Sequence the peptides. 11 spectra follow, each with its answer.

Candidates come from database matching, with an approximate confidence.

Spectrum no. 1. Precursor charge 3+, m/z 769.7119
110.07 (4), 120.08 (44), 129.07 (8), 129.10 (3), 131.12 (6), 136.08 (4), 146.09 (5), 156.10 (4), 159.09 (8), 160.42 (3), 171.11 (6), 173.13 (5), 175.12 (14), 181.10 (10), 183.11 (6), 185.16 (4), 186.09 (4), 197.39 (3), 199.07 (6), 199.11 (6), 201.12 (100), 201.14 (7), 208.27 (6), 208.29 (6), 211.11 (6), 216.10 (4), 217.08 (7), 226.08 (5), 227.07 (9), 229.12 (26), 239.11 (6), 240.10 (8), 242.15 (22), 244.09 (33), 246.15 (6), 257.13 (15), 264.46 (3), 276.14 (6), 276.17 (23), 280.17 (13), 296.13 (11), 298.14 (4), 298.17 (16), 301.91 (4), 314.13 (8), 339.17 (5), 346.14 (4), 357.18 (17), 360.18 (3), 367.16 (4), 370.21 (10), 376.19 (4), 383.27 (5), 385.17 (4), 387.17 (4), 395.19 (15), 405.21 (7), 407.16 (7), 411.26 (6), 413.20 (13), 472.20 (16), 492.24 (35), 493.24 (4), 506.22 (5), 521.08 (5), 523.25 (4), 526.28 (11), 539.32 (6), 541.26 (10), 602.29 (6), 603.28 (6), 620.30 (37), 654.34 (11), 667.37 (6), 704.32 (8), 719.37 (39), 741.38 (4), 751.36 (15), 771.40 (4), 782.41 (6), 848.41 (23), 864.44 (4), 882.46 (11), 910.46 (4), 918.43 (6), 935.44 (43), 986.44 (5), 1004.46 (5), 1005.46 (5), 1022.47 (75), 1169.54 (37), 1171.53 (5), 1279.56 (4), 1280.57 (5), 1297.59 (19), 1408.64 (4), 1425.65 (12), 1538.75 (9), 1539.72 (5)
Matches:
1) DIQDPTVIQQFSSEVQSETR | 99%
Formula: C97H155N27O38; Bonds covered: 16 of 19
Fragment assignments: 120.08: F immonium | 171.11: internal-PT-CO | 175.12: y1 | 181.10: internal-PT-H2O | 199.07: internal-SE-H2O | 199.11: internal-PT | 201.12: a2 | 211.11: b2-H2O | 216.10: internal-QS | 217.08: internal-SE | 229.12: b2 | 242.15: internal-IQ | 244.09: internal-QD | 257.13: internal-QQ | 276.17: y2 | 280.17: internal-PTV-H2O | 296.13: internal-DPT-H2O | 298.17: internal-PTV | 314.13: internal-DPT | 339.17: b3-H2O | 357.18: b3 | 360.18: y6²⁺ | 370.21: internal-IQQ | 405.21: y3 | 411.26: internal-PTVI | 413.20: internal-DPTV | 472.20: b4 | 492.24: y4 | 539.32: internal-PTVIQ | 602.29: y5-H2O | 603.28: y5-NH3 | 620.30: y5 | 704.32: y12-H2O²⁺ | 719.37: y6 | 751.36: b7-H2O | 848.41: y7 | 864.44: b8-H2O | 882.46: b8 | 918.43: y8-NH3 | 935.44: y8 | 1004.46: y9-H2O | 1005.46: y9-NH3 | 1022.47: y9 | 1169.54: y10 | 1280.57: y11-NH3 | 1297.59: y11 | 1408.64: y12-NH3 | 1425.65: y12 | 1538.75: y13

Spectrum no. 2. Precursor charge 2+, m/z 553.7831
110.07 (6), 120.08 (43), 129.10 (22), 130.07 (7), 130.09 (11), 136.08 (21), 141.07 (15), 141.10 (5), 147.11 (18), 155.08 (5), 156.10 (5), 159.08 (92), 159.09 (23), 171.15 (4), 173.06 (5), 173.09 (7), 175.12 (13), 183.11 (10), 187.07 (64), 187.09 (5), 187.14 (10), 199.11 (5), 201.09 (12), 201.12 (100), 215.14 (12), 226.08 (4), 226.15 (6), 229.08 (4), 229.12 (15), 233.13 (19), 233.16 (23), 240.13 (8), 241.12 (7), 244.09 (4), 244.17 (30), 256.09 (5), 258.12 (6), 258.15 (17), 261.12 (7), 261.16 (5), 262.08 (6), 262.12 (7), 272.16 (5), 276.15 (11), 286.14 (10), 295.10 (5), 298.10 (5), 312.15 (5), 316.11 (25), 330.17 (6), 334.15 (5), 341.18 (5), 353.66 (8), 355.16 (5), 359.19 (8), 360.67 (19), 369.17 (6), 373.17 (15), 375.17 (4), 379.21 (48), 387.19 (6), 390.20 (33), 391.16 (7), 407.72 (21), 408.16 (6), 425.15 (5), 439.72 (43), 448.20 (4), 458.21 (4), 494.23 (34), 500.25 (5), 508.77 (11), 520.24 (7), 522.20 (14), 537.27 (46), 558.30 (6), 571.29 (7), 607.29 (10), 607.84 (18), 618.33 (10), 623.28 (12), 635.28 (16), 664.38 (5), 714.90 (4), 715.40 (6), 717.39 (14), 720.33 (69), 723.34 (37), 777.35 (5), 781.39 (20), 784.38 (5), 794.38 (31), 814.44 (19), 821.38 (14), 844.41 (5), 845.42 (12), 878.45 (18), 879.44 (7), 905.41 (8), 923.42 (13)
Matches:
1) DLPYM[Oxidation]NLPK | 99%
Formula: C50H79N11O15S; Bonds covered: 4 of 8
Fragment assignments: 129.10: y1-H2O | 130.09: y1-NH3 | 136.08: Y immonium | 147.11: y1 | 201.12: a2 | 226.15: y2-H2O | 229.12: b2 | 244.17: y2 | 407.72: y7-CH4SO²⁺ | 439.72: y7²⁺ | 717.39: y6-CH4SO | 781.39: y6 | 814.44: y7-CH4SO | 878.45: y7

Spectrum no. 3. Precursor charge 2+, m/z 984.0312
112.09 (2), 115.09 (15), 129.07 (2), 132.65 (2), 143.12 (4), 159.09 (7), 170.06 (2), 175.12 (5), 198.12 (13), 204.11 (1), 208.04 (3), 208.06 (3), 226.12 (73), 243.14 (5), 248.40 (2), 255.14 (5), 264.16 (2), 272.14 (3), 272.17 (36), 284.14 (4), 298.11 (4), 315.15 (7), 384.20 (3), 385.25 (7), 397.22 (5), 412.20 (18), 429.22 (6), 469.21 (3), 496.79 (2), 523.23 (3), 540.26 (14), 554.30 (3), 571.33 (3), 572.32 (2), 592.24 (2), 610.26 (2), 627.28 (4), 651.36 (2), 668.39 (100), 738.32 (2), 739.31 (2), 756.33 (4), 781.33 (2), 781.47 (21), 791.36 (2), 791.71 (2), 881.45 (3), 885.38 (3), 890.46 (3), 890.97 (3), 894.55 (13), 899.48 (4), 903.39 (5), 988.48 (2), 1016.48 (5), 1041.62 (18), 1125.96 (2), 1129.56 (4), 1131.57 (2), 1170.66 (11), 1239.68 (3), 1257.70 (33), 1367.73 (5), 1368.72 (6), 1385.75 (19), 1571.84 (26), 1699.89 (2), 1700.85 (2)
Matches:
1) GIPQWQSEFLLPWIPR | 99%
Formula: C96H139N23O22; Bonds covered: 13 of 15
Fragment assignments: 112.09: R-NH3 immonium | 143.12: a2 | 159.09: W immonium | 175.12: y1 | 198.12: internal-PQ-CO | 226.12: internal-PQ | 255.14: y2-NH3 | 272.17: y2 | 284.14: internal-PW | 315.15: internal-QW | 385.25: y3 | 397.22: internal-LPW | 412.20: internal-PQW | 540.26: internal-PQWQ | 554.30: y4-NH3 | 571.33: y4 | 627.28: internal-PQWQS | 651.36: y5-NH3 | 668.39: y5 | 756.33: internal-PQWQSE | 781.47: y6 | 890.46: y14-NH3²⁺ | 894.55: y7 | 1041.62: y8 | 1170.66: y9 | 1239.68: y10-H2O | 1257.70: y10 | 1368.72: y11-NH3 | 1385.75: y11 | 1571.84: y12 | 1699.89: y13

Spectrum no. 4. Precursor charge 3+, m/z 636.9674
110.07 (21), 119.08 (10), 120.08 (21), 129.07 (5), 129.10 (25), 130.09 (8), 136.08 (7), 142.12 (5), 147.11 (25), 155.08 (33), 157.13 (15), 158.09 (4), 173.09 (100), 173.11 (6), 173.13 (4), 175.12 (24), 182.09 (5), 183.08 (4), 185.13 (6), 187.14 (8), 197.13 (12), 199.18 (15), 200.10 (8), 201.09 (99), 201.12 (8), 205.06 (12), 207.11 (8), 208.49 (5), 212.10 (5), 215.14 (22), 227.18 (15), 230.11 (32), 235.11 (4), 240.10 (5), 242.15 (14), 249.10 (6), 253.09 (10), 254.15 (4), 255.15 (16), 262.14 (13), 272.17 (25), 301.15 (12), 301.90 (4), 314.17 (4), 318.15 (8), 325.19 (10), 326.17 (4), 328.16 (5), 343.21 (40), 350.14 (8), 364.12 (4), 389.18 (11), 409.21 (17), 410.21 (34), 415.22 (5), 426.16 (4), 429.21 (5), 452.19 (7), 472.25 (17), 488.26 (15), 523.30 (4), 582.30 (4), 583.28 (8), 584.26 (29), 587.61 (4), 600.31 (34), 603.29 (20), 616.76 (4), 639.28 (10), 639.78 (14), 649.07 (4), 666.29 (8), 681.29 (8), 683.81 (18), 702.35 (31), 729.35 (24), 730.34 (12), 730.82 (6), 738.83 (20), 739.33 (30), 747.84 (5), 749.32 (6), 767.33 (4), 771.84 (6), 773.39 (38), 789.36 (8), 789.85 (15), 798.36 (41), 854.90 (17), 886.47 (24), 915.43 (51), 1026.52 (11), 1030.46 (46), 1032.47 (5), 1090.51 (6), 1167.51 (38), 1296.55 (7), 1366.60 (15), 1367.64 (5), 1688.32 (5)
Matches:
1) AEITQAQHDWEQEAPR | 99%
Formula: C81H121N25O29; Bonds covered: 13 of 15
Fragment assignments: 110.07: H immonium | 158.09: y1-NH3 | 173.09: a2 | 175.12: y1 | 183.08: b2-H2O | 187.14: internal-IT-CO | 197.13: internal-IT-H2O | 200.10: internal-QA | 201.09: b2 | 212.10: internal-TQ-H2O | 215.14: internal-IT | 230.11: internal-TQ | 253.09: internal-HD | 255.15: y2-NH3 | 272.17: y2 | 301.15: internal-TQA | 314.17: b3 | 328.16: internal-QAQ | 343.21: y3 | 415.22: b4 | 429.21: internal-TQAQ | 452.19: internal-AQHD | 472.25: y4 | 582.30: y5-H2O | 583.28: y5-NH3 | 584.26: y9²⁺ | 600.31: y5 | 639.28: y10-H2O²⁺ | 639.78: y10-NH3²⁺ | 683.81: y11²⁺ | 729.35: y6 | 738.83: y12-H2O²⁺ | 739.33: y12-NH3²⁺ | 747.84: y12²⁺ | 789.36: y13-H2O²⁺ | 789.85: y13-NH3²⁺ | 798.36: y13²⁺ | 854.90: y14²⁺ | 915.43: y7 | 1030.46: y8 | 1167.51: y9 | 1366.60: y11

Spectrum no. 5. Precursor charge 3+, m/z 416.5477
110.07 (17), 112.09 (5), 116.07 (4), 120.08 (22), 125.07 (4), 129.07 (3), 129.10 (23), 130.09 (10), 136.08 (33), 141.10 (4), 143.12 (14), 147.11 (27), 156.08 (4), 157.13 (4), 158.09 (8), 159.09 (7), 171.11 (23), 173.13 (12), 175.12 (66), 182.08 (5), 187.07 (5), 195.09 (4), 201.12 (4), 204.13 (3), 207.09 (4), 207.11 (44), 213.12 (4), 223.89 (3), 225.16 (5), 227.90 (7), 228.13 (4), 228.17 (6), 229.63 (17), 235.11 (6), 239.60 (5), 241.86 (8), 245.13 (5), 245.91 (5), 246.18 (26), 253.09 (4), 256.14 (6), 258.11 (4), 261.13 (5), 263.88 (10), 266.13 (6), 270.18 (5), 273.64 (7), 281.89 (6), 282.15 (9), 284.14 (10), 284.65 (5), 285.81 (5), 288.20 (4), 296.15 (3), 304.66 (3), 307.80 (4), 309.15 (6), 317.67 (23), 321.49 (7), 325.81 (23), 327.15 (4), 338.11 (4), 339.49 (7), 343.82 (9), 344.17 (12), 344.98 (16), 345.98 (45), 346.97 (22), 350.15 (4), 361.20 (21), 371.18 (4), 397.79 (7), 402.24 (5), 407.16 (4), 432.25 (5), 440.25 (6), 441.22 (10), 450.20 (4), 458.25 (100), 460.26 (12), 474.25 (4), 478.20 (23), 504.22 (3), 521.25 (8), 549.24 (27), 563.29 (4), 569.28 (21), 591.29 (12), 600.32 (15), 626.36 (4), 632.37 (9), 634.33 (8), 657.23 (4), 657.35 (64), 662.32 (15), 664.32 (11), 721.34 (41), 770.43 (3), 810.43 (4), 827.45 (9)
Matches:
1) APDHGALQPWR | 99%
Formula: C56H82N18O15; Bonds covered: 7 of 10
Fragment assignments: 110.07: H immonium | 112.09: R-NH3 immonium | 141.10: a2 | 158.09: y1-NH3 | 159.09: W immonium | 175.12: y1 | 229.63: y3²⁺ | 239.60: b5²⁺ | 266.13: internal-HGA | 344.17: y2-NH3 | 350.15: internal-PDH | 361.20: y2 | 407.16: internal-PDHG | 441.22: y3-NH3 | 458.25: y3 | 474.25: y8-NH3²⁺ | 478.20: b5 | 521.25: a6 | 549.24: b6 | 569.28: y4-NH3 | 591.29: internal-PDHGAL | 634.33: a7 | 662.32: b7 | 770.43: y6 | 810.43: y7-NH3 | 827.45: y7

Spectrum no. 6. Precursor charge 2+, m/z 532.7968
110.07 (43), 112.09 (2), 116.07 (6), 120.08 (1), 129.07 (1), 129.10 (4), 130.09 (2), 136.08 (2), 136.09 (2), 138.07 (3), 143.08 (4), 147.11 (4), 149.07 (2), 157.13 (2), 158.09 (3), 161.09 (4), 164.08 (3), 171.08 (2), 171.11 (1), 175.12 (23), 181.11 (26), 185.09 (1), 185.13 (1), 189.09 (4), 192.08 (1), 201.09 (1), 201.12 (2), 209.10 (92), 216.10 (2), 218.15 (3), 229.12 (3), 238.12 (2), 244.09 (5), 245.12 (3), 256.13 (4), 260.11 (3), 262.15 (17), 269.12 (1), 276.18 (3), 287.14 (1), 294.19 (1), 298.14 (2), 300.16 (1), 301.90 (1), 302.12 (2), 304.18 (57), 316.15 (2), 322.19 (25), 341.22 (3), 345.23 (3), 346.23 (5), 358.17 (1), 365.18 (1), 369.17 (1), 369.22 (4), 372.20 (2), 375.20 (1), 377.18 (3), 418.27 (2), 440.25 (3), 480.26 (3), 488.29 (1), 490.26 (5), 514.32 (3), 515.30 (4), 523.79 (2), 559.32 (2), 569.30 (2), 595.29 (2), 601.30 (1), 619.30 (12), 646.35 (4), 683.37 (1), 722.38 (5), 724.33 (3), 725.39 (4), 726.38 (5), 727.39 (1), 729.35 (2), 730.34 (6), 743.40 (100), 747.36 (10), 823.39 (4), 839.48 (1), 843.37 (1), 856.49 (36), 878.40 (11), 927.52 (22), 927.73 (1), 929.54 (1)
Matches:
1) HAIPSAIAER | 99%
Formula: C46H77N15O14; Bonds covered: 8 of 9
Fragment assignments: 110.07: H immonium | 112.09: R-NH3 immonium | 157.13: internal-AI-CO | 158.09: y1-NH3 | 175.12: y1 | 181.11: a2 | 185.09: internal-PS | 185.13: internal-AI | 201.09: internal-AE | 209.10: b2 | 238.12: internal-PSA-H2O | 256.13: internal-PSA | 287.14: y2-NH3 | 294.19: a3 | 304.18: b3-H2O | 322.19: b3 | 358.17: y3-NH3 | 372.20: y7²⁺ | 375.20: y3 | 440.25: internal-PSAIA | 488.29: y4 | 523.79: p-H2O²⁺ | 559.32: y5 | 646.35: y6 | 725.39: y7-H2O | 726.38: y7-NH3 | 743.40: y7 | 856.49: y8 | 927.52: y9

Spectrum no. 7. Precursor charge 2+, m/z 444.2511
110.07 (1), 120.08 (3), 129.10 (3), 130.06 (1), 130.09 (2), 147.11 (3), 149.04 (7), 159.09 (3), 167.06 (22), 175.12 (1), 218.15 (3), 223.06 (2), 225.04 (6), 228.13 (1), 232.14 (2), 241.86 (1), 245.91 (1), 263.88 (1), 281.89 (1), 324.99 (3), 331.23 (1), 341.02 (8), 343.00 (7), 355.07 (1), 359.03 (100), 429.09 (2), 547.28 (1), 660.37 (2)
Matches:
1) LNLSLDGR | 90%
Formula: C37H66N12O13; Bonds covered: 4 of 7
Fragment assignments: 175.12: y1 | 228.13: b2 | 232.14: y2 | 547.28: y5 | 660.37: y6

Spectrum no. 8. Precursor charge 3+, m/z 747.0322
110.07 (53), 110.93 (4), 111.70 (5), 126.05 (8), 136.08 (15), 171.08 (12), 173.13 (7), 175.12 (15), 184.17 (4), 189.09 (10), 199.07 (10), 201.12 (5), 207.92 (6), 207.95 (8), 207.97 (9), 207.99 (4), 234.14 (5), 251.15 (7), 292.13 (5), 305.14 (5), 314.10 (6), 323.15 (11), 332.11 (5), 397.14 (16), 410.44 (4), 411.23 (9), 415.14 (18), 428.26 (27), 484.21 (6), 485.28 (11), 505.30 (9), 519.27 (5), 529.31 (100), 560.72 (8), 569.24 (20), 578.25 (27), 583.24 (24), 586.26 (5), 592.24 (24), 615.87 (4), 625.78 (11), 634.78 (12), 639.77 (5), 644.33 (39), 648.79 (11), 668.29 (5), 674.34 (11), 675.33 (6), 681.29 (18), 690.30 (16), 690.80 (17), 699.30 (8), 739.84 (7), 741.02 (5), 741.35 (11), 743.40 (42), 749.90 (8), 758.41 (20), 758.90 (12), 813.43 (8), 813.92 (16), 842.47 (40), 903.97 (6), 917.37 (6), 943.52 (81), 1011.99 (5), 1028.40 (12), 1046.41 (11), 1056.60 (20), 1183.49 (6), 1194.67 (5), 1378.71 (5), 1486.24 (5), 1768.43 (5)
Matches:
1) ESDTYQHGQHLTVVDTPVGR | 99%
Formula: C95H147N29O34; Bonds covered: 13 of 19
Fragment assignments: 110.07: H immonium | 136.08: Y immonium | 173.13: internal-TV-CO | 175.12: y1 | 189.09: a2 | 199.07: b2-H2O | 201.12: internal-TV | 251.15: internal-HL | 292.13: internal-YQ | 314.10: b3-H2O | 323.15: internal-QHG | 332.11: b3 | 411.23: y4-NH3 | 415.14: b4-H2O | 428.26: y4 | 529.31: y5 | 583.24: b10-H2O²⁺ | 592.24: b10²⁺ | 639.77: b11-H2O²⁺ | 644.33: y6 | 648.79: b11²⁺ | 690.30: b12-H2O²⁺ | 690.80: b12-NH3²⁺ | 699.30: b12²⁺ | 739.84: b13-H2O²⁺ | 741.02: p-H2O³⁺ | 741.35: p-NH3³⁺ | 743.40: y7 | 749.90: y14-NH3²⁺ | 758.41: y14²⁺ | 813.43: y15-H2O²⁺ | 813.92: y15-NH3²⁺ | 842.47: y8 | 903.97: y16²⁺ | 943.52: y9 | 1011.99: y18²⁺ | 1028.40: b9-H2O | 1046.41: b9 | 1056.60: y10 | 1183.49: b10

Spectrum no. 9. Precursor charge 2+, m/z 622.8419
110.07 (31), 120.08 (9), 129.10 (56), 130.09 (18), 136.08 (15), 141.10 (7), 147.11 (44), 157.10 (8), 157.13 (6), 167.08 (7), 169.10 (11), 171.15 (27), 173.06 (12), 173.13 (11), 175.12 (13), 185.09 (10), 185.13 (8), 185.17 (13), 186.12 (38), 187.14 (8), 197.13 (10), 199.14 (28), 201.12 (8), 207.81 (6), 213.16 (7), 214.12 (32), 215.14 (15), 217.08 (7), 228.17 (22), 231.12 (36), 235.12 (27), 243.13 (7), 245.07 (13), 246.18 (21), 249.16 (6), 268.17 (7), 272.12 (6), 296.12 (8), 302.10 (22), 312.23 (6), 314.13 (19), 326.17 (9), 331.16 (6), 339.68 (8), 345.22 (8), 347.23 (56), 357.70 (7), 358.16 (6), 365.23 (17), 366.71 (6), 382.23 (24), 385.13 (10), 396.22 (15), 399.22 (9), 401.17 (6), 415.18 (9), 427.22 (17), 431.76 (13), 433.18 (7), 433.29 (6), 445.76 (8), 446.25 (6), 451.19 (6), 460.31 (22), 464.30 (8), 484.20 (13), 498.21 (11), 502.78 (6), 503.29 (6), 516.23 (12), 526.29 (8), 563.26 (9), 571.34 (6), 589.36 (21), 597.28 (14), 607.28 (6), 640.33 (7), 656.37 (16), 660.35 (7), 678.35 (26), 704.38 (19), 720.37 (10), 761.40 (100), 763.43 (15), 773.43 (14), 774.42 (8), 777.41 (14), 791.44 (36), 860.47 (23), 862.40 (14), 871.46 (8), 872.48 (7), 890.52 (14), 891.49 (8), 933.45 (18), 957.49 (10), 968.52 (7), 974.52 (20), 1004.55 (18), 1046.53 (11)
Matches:
1) VVIAGEITEADK | 90%
Formula: C54H93N13O20; Bonds covered: 5 of 11
Fragment assignments: 129.10: y1-H2O | 130.09: y1-NH3 | 147.11: y1 | 171.15: a2 | 199.14: b2 | 312.23: b3 | 563.26: y5 | 862.40: y8 | 933.45: y9 | 1046.53: y10

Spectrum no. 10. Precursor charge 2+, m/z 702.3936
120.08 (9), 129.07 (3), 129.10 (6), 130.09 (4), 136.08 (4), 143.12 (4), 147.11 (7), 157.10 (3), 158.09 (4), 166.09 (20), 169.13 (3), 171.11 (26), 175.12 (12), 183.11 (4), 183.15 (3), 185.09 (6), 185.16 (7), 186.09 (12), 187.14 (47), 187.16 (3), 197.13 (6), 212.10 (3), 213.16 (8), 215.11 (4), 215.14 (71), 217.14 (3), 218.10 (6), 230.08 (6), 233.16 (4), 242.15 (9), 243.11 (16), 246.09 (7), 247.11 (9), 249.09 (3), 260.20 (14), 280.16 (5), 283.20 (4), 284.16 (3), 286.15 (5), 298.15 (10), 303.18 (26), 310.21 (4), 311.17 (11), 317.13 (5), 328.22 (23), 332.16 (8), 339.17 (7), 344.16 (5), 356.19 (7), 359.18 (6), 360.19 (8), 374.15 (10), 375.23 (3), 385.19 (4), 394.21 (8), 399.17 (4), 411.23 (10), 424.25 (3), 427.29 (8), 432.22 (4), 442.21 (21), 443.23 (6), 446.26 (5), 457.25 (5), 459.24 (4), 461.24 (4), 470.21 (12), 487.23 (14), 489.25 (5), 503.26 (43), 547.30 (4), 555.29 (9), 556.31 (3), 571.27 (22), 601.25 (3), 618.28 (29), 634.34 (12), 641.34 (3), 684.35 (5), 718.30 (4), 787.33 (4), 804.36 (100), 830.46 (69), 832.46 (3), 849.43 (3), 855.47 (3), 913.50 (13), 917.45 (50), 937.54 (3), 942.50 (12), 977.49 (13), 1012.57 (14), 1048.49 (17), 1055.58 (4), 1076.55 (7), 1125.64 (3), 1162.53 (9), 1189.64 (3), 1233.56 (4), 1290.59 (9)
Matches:
1) TLIVM[Oxidation]PVSTADIK | 99%
Formula: C62H110N14O20S; Bonds covered: 10 of 12
Fragment assignments: 129.10: y1-H2O | 130.09: y1-NH3 | 147.11: y1 | 187.14: a2 | 197.13: b2-H2O | 215.14: b2 | 260.20: y2 | 284.16: internal-PVS | 310.21: b3-H2O | 328.22: b3 | 344.16: internal-VM[Oxidation]P | 360.19: internal-IVM[Oxidation] | 375.23: y3 | 427.29: b4 | 446.26: y4 | 457.25: y9-CH4SO²⁺ | 489.25: y9²⁺ | 547.30: y5 | 556.31: b5-H2O | 571.27: internal-PVSTAD | 634.34: y6 | 830.46: y8 | 913.50: y9-CH4SO | 977.49: y9 | 1012.57: y10-CH4SO | 1076.55: y10 | 1125.64: y11-CH4SO | 1189.64: y11

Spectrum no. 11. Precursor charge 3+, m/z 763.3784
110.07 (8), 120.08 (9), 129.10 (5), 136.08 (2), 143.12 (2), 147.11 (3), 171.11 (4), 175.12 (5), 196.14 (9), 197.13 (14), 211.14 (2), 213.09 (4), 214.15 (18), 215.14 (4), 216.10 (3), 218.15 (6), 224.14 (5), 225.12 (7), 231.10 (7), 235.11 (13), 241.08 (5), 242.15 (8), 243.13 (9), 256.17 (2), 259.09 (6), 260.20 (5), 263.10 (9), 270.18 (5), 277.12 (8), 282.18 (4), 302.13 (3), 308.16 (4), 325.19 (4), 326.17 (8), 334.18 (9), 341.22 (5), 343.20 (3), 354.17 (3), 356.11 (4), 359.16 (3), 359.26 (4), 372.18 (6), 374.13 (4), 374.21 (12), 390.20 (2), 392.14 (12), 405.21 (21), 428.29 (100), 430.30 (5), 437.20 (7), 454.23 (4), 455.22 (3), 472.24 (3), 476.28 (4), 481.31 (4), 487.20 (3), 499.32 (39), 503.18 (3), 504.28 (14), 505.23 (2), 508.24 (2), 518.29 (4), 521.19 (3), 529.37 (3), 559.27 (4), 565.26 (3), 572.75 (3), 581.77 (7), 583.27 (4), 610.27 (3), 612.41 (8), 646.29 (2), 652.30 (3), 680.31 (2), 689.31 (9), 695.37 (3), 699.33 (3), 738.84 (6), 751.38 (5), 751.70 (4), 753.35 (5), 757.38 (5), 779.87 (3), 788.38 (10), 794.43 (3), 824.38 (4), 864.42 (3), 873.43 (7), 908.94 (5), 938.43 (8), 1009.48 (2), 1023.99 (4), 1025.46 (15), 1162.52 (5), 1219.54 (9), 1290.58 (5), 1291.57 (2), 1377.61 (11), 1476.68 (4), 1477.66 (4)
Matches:
1) QLTEAGIVVSAGHSNATYDQAR | 99%
Formula: C96H154N30O35; Bonds covered: 17 of 21
Fragment assignments: 110.07: H immonium | 136.08: Y immonium | 175.12: y1 | 214.15: a2 | 216.10: internal-SAG | 224.14: b2-H2O | 225.12: b2-NH3 | 242.15: b2 | 270.18: internal-GIV | 302.13: internal-TEA | 325.19: b3-H2O | 326.17: b3-NH3 | 341.22: internal-AGIV | 343.20: b3 | 359.16: internal-TEAG | 374.21: y3 | 454.23: b4-H2O | 455.22: b4-NH3 | 472.24: b4 | 572.75: y10-H2O²⁺ | 581.77: y10²⁺ | 583.27: b6-NH3 | 610.27: y11²⁺ | 652.30: y5 | 680.31: y13-H2O²⁺ | 689.31: y13²⁺ | 695.37: b7-H2O | 738.84: y14²⁺ | 753.35: y6 | 757.38: p-H2O³⁺ | 779.87: y15-NH3²⁺ | 788.38: y15²⁺ | 794.43: b8-H2O | 824.38: y7 | 864.42: y17-H2O²⁺ | 873.43: y17²⁺ | 908.94: y18²⁺ | 938.43: y8 | 1023.99: y20²⁺ | 1025.46: y9 | 1162.52: y10 | 1219.54: y11 | 1290.58: y12 | 1377.61: y13 | 1476.68: y14

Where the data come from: Protein cleavage by trypsin. The spectra come from Q Exactive, and fragmentation was by HCD.